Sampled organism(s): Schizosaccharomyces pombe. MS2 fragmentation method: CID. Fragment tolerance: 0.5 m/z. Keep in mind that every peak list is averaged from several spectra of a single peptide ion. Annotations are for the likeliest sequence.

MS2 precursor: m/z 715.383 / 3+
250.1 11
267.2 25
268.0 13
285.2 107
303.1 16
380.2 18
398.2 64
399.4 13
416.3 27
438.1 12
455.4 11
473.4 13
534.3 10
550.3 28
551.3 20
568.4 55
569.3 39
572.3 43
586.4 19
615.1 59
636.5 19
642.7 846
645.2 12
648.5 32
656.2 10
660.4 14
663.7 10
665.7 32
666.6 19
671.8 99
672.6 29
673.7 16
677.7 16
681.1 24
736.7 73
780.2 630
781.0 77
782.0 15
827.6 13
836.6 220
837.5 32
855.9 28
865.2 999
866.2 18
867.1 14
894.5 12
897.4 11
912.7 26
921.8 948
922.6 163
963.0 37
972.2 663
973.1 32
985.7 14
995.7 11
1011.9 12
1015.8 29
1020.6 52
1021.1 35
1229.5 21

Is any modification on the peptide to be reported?
No reportable modification.

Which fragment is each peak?
ion	m/z
b(3)-H2O	285.2
b(6)-H2O	568.4
y(11)++	671.8
y(12)++	736.7
y(13)++	780.2
y(14)++	836.6
y(15)++ or b(16)++	865.2
y(16)-H2O++	912.7
y(16)++	921.8
y(17)-H2O++	963.0
y(17)++	972.2
y(18)++	1015.8
y(10)	1229.5

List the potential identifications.
NSTLGISEISFTLDHLQIR [99%]